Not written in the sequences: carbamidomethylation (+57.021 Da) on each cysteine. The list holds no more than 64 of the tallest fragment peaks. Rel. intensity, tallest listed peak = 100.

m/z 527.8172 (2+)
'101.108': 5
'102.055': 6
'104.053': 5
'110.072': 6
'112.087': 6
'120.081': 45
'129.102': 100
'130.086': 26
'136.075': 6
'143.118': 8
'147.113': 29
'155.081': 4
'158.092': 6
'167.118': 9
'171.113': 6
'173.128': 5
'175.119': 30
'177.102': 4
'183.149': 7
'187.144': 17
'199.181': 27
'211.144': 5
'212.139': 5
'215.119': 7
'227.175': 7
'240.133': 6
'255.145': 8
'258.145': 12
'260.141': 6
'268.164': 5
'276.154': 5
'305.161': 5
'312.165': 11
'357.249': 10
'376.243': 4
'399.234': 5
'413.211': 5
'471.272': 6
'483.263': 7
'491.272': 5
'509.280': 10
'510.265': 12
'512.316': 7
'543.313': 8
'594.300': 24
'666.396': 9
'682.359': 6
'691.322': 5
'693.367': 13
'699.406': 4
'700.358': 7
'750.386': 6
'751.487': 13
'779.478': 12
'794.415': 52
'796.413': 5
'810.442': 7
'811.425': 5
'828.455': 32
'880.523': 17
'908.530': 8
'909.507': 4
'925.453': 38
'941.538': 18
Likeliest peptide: LLERPGLEK (very strong, 99%)
Mods: none; Chemical formula: C47H83N13O14; Monoisotopic mass: 1053.6182 Da; Error: +1.5 ppm; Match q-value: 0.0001; Observed mass: 1053.620 Da
Peaks accounted for: 129.102 y1-H2O; 828.455 y7; 147.113 y1; 199.181 a2; 130.086 y1-NH3; 941.538 y8; 880.523 a8; 258.145 y2-H2O; 779.478 b7; 666.396 b6; 543.313 y5; 908.530 b8; 810.442 y7-H2O; 227.175 b2; 215.119 y4-NH3^2; 512.316 b4; 471.272 y8^2; 112.087 imm(R-NH3); 102.055 imm(E); 268.164 internal PGL; 811.425 y7-NH3; 399.234 internal LER; 101.108 imm(K); 276.154 y2; 699.406 y6

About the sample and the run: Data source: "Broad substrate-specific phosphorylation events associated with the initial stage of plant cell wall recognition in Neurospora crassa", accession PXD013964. Sample organism: Neurospora crassa. Sample conditions: strain: FGSC 2489; genotype: wild type; medium: Vogel's salts, pre-grown on 2% sucrose; treatment: glucomannodextrins; dose: 2 mM; time: 2 minute. Protease: trypsin. The experiment used Q Exactive as its mass spectrometer.